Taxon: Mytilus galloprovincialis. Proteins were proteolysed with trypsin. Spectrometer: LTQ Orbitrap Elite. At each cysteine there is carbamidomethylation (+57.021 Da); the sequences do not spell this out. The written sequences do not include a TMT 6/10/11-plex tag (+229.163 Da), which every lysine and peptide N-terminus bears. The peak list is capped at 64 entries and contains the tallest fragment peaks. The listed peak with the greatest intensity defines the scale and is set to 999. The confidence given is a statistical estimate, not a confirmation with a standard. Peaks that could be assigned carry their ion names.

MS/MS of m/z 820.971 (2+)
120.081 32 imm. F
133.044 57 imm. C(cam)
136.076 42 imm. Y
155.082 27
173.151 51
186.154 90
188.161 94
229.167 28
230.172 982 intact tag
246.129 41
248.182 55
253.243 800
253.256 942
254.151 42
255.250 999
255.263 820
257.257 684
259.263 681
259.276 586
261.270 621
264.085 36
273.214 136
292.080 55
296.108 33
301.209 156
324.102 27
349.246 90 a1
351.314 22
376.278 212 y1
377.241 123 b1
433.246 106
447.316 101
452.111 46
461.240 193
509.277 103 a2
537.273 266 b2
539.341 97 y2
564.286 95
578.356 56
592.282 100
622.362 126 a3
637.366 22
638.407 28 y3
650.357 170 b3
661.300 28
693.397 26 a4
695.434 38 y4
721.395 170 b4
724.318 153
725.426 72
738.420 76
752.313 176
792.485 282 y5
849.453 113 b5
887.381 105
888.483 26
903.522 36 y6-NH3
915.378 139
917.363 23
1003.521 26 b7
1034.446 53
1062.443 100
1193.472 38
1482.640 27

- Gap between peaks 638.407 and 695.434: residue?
  Observed 57.027, residue mass 57.021, matched to glycine (G).

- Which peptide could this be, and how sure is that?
  FCLAQPGVYK, 99%
Probable co-eluting peptide: ACMCYFMAK/2 at m/z 820.40, with y2 = 447.32, b2 = 461.24, y3 = 578.36, b3 = 592.28, y4 = 725.43, b4 = 752.31, y5 = 888.48, b5 = 915.38, b6 = 1062.44